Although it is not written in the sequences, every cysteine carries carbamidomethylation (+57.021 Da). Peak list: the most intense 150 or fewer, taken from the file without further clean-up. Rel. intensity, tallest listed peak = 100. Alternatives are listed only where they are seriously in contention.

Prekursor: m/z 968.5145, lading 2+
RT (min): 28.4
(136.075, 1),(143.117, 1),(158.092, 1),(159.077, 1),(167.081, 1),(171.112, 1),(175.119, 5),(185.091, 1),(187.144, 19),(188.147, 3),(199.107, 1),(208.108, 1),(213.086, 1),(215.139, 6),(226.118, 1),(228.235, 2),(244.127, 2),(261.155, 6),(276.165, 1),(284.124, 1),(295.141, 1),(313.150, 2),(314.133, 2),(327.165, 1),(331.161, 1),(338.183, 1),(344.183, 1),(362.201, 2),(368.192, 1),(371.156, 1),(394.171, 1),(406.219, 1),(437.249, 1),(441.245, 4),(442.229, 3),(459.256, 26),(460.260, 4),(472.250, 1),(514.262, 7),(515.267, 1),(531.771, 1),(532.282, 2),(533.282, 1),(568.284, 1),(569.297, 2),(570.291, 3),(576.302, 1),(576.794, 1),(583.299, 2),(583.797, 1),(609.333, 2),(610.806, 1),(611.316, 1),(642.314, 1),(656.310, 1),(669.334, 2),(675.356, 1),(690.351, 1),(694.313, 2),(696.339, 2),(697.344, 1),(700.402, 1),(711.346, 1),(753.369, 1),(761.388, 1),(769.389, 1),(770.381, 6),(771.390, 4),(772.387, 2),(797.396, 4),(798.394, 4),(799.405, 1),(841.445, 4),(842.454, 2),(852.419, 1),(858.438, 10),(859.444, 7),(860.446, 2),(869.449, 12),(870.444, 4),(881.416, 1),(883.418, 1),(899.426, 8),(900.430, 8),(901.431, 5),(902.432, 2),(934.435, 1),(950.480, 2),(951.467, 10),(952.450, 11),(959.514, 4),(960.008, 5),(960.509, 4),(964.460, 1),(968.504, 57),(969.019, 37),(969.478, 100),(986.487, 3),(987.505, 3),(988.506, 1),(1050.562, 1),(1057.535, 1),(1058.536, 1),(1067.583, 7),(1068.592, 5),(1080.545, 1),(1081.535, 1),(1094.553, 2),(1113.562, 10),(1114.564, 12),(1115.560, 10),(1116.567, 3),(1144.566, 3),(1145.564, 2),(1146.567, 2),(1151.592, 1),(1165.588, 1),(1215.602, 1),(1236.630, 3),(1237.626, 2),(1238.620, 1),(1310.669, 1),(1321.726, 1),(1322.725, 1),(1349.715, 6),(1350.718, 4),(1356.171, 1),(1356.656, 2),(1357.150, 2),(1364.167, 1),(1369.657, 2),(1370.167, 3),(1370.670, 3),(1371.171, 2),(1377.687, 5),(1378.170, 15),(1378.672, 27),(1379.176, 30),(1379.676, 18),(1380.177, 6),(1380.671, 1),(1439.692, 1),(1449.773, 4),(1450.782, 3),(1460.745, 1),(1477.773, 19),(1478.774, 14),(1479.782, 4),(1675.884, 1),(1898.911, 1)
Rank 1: ERLDQQVPGAAALQPTNK (moderate, 65%) / RELDQQVPGAAALQPTNK (very low, 30%)
Two adjacent residues could be the other way round.
Observed mass: 1935.014 Da
Ions assigned for the leading candidate:
* 226.118 = internal-PGA
* 244.127 = y2-17
* 261.155 = y2
* 295.141 = internal-PTN-18
* 313.150 = internal-PTN
* 327.165 = internal-QPT
* 362.201 = y3
* 368.192 = internal-PGAAA
* 441.245 = y4-18
* 442.229 = y4-17
* 459.256 = y4
* 460.260 = y4 M+1
* 514.262 = b4
* 515.267 = b4 M+1
* 569.297 = y5-18
* 570.291 = y5-17
* 583.299 = b11^2
* 583.797 = b11^2 M+1
* 642.314 = b5
* 675.356 = b13^2
* 700.402 = y6
* 769.389 = y15^2
* 770.381 = b6
* 771.390 = b6 M+1
* 772.387 = b6 M+2
* 852.419 = b7-17
* 869.449 = b7
* 870.444 = b7 M+1
* 959.514 = parent-18^2
* 960.008 = parent-18^2 M+1
* 960.509 = parent-18^2 M+2
* 1050.562 = y11-17
* 1067.583 = y11
* 1068.592 = y11 M+1
* 1094.553 = b10
* 1165.588 = b11
* 1236.630 = b12
* 1237.626 = b12 M+1
* 1238.620 = b12 M+2
* 1321.726 = a13
* 1322.725 = a13 M+1
* 1349.715 = b13
* 1350.718 = b13 M+1
* 1449.773 = a14
* 1450.782 = a14 M+1
* 1460.745 = b14-17
* 1477.773 = b14
* 1478.774 = b14 M+1
* 1479.782 = b14 M+2
* 1675.884 = b16

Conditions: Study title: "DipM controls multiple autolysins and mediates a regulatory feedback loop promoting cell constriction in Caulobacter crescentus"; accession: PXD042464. Species: Caulobacter vibrioides. Recorded for this sample: strain: NA1000 derivative; material: cells; extract: anti-FLAG co-immunoprecipitation after formaldehyde crosslinking. Enzyme: trypsin. Tandem mass spectra were obtained on Q Exactive Plus by means of HCD fragmentation.